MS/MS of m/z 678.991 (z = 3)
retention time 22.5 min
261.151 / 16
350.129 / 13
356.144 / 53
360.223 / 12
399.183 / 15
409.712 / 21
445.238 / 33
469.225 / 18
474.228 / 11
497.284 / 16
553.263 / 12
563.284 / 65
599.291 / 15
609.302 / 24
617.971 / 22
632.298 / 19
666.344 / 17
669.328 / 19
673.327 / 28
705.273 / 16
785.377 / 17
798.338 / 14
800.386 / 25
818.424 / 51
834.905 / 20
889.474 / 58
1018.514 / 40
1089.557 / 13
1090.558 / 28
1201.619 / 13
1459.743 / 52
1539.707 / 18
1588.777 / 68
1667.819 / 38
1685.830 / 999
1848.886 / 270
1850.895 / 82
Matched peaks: y2 261.151, b3 350.129, PEE internal 356.144, y3 360.223, y7(2+) 409.712, y8(2+) 445.238, y4 497.284, y11(2+) 609.302, b6 705.273, y7 818.424, y15-NH3(2+) 834.905, y8 889.474, y9 1018.514, y10 1089.557, y13 1459.743, y14 1588.777, y15-H2O 1667.819, y15 1685.830, y16 1848.886
Possible identities:
1. GEYPEEIQAEAPSHHVNK: 99%
Formula: C88H131N25O31; Theoretical neutral mass: 2033.9443 Da; Intensity explained: 81%; Bonds covered: 13 of 17; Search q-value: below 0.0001; Species: Caulobacter vibrioides; Neutral mass: 2033.951 Da; Residues whose order the peaks leave open: G1-E2, P12-H14, N17-K18

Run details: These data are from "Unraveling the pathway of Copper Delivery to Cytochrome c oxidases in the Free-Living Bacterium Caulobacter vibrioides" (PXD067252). Biological source: Caulobacter vibrioides NA1000. The sample: strain: NA1000; material: whole cells. Enzyme used for proteolysis: trypsin. Instrument for these spectra: timsTOF Pro.